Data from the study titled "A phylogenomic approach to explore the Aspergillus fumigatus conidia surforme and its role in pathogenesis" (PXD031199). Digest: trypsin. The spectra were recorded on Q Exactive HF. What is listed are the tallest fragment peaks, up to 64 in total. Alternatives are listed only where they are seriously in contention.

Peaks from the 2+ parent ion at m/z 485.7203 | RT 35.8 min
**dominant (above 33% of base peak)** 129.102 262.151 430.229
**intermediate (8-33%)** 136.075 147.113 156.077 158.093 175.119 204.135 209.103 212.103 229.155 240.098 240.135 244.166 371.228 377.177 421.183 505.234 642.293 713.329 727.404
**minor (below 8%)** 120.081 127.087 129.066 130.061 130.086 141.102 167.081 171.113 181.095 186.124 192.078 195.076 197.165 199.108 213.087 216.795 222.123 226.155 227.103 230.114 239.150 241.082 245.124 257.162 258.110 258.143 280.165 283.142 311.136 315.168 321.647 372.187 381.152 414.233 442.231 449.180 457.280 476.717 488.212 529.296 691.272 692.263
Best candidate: QEAHQDSR (99%)
Modifications: none; Elemental formula: C37H59N15O16; Theoretical neutral mass: 969.4264 Da; Mass error: -0.4 ppm; Explained intensity: 37%; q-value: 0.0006; Source protein: Uncharacterized protein (NFIA_011830, A1D251); Precursor neutral mass: 969.426 Da; Stretches of unproven order: Q1-E2
Interpreted peaks: 262.151 (y2); 505.234 (y4); 713.329 (y6); 175.119 (y1); 642.293 (y5); 240.098 (b2-H2O); 377.177 (y3); 158.093 (y1-NH3); 692.263 (b6-NH3); 381.152 (internal-HQD); 449.180 (b4-NH3); 488.212 (y4-NH3); 241.082 (b2-NH3); 691.272 (b6-H2O); 230.114 (a2); 321.647 (y5^2+); 245.124 (y2-NH3); 258.110 (b2); 311.136 (b3-H2O); 476.717 (prec-H2O^2+)